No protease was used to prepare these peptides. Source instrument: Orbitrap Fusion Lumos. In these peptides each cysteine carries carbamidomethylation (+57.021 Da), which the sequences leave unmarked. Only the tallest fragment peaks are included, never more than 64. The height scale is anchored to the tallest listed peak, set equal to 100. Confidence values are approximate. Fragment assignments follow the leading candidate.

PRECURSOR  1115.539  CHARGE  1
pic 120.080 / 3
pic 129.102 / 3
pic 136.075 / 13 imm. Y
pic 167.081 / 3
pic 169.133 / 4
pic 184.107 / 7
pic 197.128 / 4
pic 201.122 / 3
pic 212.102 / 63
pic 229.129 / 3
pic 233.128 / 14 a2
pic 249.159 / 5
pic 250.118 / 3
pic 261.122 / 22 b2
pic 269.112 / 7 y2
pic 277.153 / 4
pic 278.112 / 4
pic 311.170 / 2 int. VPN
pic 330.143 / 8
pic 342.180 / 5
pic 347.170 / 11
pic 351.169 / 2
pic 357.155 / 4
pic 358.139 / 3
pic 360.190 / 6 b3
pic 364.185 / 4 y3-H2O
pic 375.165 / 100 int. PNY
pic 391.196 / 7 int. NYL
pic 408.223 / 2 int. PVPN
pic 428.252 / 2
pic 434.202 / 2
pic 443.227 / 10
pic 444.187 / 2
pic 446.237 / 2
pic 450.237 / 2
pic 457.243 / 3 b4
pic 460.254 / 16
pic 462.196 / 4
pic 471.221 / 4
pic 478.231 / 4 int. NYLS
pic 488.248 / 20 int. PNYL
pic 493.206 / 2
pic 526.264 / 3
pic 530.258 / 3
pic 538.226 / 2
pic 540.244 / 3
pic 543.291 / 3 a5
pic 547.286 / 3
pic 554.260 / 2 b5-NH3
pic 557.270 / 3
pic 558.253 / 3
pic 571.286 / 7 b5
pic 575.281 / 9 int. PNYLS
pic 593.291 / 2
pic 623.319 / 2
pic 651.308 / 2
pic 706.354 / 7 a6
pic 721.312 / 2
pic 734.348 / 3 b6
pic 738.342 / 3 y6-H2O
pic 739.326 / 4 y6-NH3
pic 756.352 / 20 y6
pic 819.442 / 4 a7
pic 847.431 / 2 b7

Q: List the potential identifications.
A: YPVPNYLSY, 99%

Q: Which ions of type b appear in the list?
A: b2, b3, b4, b5, b6 and b7.